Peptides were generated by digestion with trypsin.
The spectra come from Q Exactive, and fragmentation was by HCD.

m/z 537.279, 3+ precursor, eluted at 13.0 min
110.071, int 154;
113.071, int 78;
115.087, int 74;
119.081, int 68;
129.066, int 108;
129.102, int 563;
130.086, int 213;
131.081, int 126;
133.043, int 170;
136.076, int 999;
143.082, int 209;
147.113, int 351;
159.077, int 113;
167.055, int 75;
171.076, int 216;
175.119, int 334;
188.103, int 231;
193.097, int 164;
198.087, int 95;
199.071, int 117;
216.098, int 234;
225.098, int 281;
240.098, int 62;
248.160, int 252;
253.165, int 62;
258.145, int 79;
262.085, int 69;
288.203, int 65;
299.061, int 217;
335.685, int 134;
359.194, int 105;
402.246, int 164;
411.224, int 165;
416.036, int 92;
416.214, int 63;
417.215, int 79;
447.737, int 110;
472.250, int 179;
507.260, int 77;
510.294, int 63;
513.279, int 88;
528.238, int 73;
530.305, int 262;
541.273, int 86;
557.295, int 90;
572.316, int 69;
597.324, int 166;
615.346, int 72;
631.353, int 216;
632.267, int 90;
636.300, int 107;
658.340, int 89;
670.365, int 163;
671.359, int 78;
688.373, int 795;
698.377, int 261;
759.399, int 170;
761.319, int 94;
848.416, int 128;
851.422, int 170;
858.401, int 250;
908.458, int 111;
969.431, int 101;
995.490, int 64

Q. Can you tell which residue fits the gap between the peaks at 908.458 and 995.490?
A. They sit 87.032 apart, and that matches serine (S) (residue mass 87.032).

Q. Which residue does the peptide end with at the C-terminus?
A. Arginine, symbol R.

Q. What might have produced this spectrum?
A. KKDTAASGYGTQNIR
Certainty: 99%

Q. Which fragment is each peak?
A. 175.119 = y1+ | 288.203 = y2+ | 402.246 = y3+ | 530.305 = y4+ | 631.353 = y5+ | 688.373 = y6+ | 908.458 = y8+ | 995.490 = y9+ | 129.102 = b2++ | 615.346 = b6+ | 759.399 = b8+ | 513.279 = y4-NH3+ | 670.365 = y6-H2O+ | 335.685 = y6-H2O++ | 417.215 = y7-H2O++ | 115.087 = int. AA-CO | 131.081 = int. AS-CO | 143.082 = int. AA | 159.077 = int. AS | 198.087 = int. ASG-H2O | 216.098 = int. ASG | 416.214 = int. KDTA | 136.076 = Imm-Y

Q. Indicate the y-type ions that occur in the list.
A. y1, y2, y3, y4, y5, y6, y8 and y9.

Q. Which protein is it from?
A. Nitric oxide synthase-interacting protein (NOSIP, Q9Y314), residues 20 to 34.

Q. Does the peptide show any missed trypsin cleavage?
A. Missed cleavages: 2; C-terminal to K1 and K2.